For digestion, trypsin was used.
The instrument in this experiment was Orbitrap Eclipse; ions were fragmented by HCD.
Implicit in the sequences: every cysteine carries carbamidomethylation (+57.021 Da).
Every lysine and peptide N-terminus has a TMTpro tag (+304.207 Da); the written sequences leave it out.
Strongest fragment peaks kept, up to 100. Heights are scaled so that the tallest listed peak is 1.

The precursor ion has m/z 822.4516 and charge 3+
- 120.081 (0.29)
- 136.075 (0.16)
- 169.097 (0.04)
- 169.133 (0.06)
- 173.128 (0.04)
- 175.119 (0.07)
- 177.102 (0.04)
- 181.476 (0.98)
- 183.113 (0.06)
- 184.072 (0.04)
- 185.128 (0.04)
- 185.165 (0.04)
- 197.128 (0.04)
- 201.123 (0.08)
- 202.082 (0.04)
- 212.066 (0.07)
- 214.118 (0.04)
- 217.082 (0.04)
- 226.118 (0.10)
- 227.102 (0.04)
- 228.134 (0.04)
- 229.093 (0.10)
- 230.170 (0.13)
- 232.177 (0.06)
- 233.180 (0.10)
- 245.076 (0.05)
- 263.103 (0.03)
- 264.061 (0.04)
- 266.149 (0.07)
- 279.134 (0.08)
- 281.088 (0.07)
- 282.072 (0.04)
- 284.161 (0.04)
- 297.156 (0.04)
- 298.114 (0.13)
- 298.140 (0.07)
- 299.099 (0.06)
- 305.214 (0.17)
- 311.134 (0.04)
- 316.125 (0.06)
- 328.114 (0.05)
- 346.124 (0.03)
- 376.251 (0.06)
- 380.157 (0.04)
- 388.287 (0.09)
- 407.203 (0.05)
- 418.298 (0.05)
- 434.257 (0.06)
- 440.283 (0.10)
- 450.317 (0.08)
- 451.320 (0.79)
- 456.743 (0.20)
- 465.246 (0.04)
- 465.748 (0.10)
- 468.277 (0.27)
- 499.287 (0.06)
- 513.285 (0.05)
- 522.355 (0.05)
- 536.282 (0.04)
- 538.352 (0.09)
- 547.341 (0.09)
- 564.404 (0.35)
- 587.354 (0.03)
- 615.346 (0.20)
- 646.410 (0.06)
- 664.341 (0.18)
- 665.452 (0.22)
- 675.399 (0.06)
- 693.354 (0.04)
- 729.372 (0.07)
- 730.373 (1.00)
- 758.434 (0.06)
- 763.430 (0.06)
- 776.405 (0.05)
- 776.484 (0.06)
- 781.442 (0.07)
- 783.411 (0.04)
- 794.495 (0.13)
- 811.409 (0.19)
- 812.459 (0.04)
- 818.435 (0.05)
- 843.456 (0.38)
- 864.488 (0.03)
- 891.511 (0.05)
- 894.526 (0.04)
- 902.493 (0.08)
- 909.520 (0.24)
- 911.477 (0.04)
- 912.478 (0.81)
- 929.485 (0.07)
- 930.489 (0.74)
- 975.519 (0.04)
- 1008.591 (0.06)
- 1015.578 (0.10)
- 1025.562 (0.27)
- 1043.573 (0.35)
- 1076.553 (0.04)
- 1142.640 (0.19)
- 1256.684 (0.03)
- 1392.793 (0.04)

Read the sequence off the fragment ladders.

The precursor at m/z 822.4516 with charge 3+ has a neutral mass of 2464.333 Da.

Reading the y ions from the C-terminus, with water plus a proton (19.018) as the start:
y1 451.320: +432.302 = K(+304.21)
y2 564.404: +113.084 = L/I
y3 665.452: +101.048 = T
y4 794.495: +129.043 = E
y5 909.520: +115.025 = D
y6 1008.591: +99.071 = V
MH+ exceeds the last y ion by 1456.75, corresponding to a gap, not read here

The b series is read from the N-terminus and starts from a proton (1.007):
b1 468.277: +467.270 = Y with the terminal +304.21
b2 615.346: +147.069 = F
b3 730.373: +115.027 = D
b4 843.456: +113.083 = L/I
b5 930.489: +87.033 = S
b6 1043.573: +113.084 = L/I
b7 1142.640: +99.067 = V
b8 1256.684: +114.044 = N

b 1256.684 plus y 1008.591 differs from the neutral mass plus two protons by 201.07 = a gap that could be N + S

These steps get as far as YFDLSLVN<gap 201.07>VDETLK, leaving the gaps open. Read L as L or I.

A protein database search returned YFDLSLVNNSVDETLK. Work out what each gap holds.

- NS: calculated 201.075, observed 201.07
Peptide mass: 2464.335 Da (calculated).

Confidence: very strong, 99%
Interpreted peaks:
120.081: F immonium
136.075: Y immonium
173.128: LS-CO internal
183.113: LS-H2O internal
184.072: NS-H2O internal
201.123: LS internal
202.082: NS internal
214.118: VN internal
217.082: DE-CO internal
229.093: NN internal
245.076: DE internal
263.103: FD internal
298.114: NNS-H2O internal
305.214: intact tag
316.125: NNS internal
328.114: DET-H2O internal
346.124: DET internal
440.283: a1
451.320: y1
468.277: b1
564.404: y2
587.354: a2
615.346: b2
665.452: y3
730.373: b3
776.484: y4-H2O
794.495: y4
843.456: b4
891.511: y5-H2O
902.493: a5
909.520: y5
912.478: b5-H2O
930.489: b5
1008.591: y6
1015.578: a6
1025.562: b6-H2O
1043.573: b6
1142.640: b7
1256.684: b8